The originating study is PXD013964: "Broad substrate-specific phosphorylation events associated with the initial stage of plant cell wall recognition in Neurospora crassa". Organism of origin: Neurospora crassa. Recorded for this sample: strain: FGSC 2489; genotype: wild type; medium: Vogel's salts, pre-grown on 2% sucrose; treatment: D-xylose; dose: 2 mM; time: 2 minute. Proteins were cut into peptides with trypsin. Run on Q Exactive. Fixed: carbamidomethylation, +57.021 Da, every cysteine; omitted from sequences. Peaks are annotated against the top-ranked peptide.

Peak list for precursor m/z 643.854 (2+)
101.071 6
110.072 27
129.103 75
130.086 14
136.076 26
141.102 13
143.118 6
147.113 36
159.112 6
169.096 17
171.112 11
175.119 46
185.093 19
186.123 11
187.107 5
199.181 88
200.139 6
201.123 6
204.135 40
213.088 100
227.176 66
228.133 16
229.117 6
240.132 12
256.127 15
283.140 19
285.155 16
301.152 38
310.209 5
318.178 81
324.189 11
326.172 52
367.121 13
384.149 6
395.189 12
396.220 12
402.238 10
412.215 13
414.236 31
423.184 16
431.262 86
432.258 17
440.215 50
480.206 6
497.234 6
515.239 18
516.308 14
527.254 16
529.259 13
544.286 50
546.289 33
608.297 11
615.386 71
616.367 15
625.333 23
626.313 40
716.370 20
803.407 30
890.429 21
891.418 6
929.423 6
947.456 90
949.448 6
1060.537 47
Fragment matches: {"175.119": "y1", "544.286": "y5", "716.370": "y7", "803.407": "y8", "890.429": "y9", "947.456": "y10", "1060.537": "y11", "227.176": "b2", "527.254": "y5-NH3", "199.181": "a2", "101.071": "immonium Q"}
Peptide: ILIGSSATPSGQR
ID confidence: secure
Close rivals: n/a
Theoretical neutral mass: 1285.6990 Da
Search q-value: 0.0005
Precursor neutral mass: 1285.693 Da
Order not fixed by the main ion series: A7-T8, P9-Q12